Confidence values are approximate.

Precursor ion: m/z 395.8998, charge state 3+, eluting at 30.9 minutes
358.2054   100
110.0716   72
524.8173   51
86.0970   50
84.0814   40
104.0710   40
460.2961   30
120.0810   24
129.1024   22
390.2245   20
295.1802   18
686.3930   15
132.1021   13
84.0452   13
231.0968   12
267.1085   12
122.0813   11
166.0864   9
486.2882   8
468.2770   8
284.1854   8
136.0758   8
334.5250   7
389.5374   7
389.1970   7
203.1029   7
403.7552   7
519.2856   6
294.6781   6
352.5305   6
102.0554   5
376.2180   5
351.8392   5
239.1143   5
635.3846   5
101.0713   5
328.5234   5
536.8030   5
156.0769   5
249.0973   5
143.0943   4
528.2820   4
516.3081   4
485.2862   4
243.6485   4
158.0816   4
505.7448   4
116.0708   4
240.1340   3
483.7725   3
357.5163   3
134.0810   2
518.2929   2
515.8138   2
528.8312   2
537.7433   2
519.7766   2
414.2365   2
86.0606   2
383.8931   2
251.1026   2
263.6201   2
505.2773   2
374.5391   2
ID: HEKRYLRAL (confidence 0.99)
Chemical formula: C53H88N18O13; Calculated monoisotopic mass: 1184.6778 Da; Precursor mass error: -0.2 ppm; Explained intensity: 46%; Protein: Transducin beta-like protein 3 (TBL3, Q12788); Taxon: Homo sapiens; Precursor neutral mass: 1184.678 Da
Peaks accounted for: 110.0716 = H immonium | 524.8173 = y8++ | 86.0970 = L/I immonium | 84.0814 = K-NH3 immonium | 460.2961 = y7++ | 390.2245 = precursor-NH3+++ | 132.1021 = y1 | 84.0452 = E-H2O immonium | 267.1085 = b2 | 136.0758 = Y immonium | 519.2856 = b8-NH3++ | 102.0554 = E immonium | 239.1143 = a2 | 635.3846 = y5 | 249.0973 = b2-H2O | 516.3081 = y8-NH3++ | 483.7725 = b7-NH3++ | 515.8138 = y8-H2O++

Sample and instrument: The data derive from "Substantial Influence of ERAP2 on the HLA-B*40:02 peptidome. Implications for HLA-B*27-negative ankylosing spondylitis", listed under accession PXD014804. The sample material stems from Homo sapiens. The sample: strain: HMy2.C1R transfected with HLA-B*40:02; material: B lymphoblastoid cells; extract: HLA class I-bound peptides (W6/32 immunoaffinity, acid elution). Take into account that no protease digestion was applied to these peptides. Run on Q Exactive, fragmented with HCD.